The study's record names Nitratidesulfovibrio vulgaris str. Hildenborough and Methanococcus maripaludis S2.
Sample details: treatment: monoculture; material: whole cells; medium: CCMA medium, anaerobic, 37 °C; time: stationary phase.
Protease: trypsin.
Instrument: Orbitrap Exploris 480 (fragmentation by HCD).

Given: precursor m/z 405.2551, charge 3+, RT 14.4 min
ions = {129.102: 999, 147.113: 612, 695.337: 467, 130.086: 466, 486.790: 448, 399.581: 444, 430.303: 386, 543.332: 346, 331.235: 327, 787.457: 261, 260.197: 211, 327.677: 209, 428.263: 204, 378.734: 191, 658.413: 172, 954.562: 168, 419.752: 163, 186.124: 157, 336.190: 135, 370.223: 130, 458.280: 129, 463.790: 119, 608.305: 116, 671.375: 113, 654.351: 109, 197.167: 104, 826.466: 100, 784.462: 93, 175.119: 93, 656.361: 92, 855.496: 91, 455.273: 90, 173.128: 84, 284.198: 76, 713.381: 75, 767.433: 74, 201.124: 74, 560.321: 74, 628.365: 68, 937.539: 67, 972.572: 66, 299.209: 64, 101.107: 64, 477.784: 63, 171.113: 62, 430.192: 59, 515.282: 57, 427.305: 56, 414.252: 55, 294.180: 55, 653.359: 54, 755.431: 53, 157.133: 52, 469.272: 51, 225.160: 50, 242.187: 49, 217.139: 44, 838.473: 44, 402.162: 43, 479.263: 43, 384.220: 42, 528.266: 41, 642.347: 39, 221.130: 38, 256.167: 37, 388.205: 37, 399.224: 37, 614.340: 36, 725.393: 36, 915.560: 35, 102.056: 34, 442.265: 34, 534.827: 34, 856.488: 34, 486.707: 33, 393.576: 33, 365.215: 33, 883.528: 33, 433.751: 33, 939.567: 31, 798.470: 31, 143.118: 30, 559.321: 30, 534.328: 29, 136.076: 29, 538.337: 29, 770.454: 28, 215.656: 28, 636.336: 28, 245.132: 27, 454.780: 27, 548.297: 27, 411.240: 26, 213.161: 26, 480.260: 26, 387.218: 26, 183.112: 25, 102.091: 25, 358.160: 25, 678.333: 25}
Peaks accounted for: 101.107 = a1, 102.056 = immonium E, 129.102 = y1-H2O, 130.086 = y1-NH3, 143.118 = LG-CO internal, 147.113 = y1, 171.113 = LG internal, 186.124 = GK internal, 213.161 = IV internal, 215.656 = y4^2+, 225.160 = b2-NH3, 242.187 = b2, 260.197 = y2, 284.198 = IVA internal, 299.209 = b3, 327.677 = b6-NH3^2+, 331.235 = y3, 336.190 = b6^2+, 358.160 = EDI internal, 384.220 = b7-NH3^2+, 399.224 = DIVA internal, 399.581 = prec-NH3^3+, 427.305 = b4, 430.192 = GKED internal, 430.303 = y4, 433.751 = b8-NH3^2+, 442.265 = b8^2+, 458.280 = y8^2+, 469.272 = b9-NH3^2+, 477.784 = b9^2+, 486.790 = y9^2+, 534.328 = b10^2+, 534.827 = b10^2+ M+1, 538.337 = b5-H2O, 543.332 = y10^2+, 653.359 = b6-H2O, 654.351 = b6-NH3, 658.413 = y6, 671.375 = b6, 767.433 = b7-NH3, 784.462 = b7, 787.457 = y7, 883.528 = b8, 915.560 = y8, 937.539 = b9-NH3, 954.562 = b9, 972.572 = y9
Candidate: KLGKEDIVAIK
Certainty: 99%
Mods: none; Formula: C55H100N14O16; Theoretical neutral mass: 1212.7442 Da; Precursor mass error: -0.6 ppm; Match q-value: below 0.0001; Taxon: Methanococcus maripaludis; Neutral mass: 1212.743 Da